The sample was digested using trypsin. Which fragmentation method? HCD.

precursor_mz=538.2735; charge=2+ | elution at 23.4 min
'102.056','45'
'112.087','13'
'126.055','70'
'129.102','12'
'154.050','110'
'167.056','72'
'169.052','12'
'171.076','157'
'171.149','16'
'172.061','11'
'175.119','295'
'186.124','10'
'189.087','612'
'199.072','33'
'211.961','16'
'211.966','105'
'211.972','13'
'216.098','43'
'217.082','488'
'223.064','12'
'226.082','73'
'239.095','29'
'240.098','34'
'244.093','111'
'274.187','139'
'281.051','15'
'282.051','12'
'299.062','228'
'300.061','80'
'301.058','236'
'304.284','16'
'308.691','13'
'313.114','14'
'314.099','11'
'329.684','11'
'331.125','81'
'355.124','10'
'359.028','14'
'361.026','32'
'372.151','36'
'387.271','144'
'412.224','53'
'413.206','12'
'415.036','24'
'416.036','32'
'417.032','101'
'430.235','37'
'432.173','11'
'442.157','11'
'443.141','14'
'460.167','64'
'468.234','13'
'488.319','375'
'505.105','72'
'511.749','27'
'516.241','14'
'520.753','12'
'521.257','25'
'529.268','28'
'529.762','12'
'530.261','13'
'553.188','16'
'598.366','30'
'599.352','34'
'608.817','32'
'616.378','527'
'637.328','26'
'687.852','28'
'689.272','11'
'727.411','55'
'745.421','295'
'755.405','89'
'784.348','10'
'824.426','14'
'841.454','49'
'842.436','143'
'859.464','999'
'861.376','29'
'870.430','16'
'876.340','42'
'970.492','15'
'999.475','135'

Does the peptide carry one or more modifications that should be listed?
Negative.

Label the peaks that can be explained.
102.056 Imm-E; 112.087 Imm-R-NH3; 175.119 y1; 189.087 a2; 199.072 b2-H2O; 216.098 EN-CO internal; 217.082 b2; 226.082 EN-H2O internal; 244.093 EN internal; 274.187 y2; 308.691 y5²⁺; 313.114 b3-H2O; 314.099 b3-NH3; 331.125 b3; 372.151 NEQ internal; 387.271 y3; 430.235 y7²⁺; 432.173 a4; 442.157 b4-H2O; 443.141 b4-NH3; 460.167 b4; 488.319 y4; 529.268 p-H2O²⁺; 529.762 p-NH3²⁺; 530.261 p-NH3²⁺ iso1; 598.366 y5-H2O; 599.352 y5-NH3; 616.378 y5; 689.272 b6; 727.411 y6-H2O; 745.421 y6; 784.348 b7-H2O; 841.454 y7-H2O; 842.436 y7-NH3; 859.464 y7; 970.492 y8-H2O

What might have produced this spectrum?
SENEQTLVR
Est. probability: 0.99

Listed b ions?
b2, b3, b4 and b6.

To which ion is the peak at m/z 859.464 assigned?
What appears at m/z 859.464 is y7, namely the last 7 residues (NEQTLVR), charge 1+.

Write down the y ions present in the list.
y1, y2, y3, y4, y5, y6 and y7.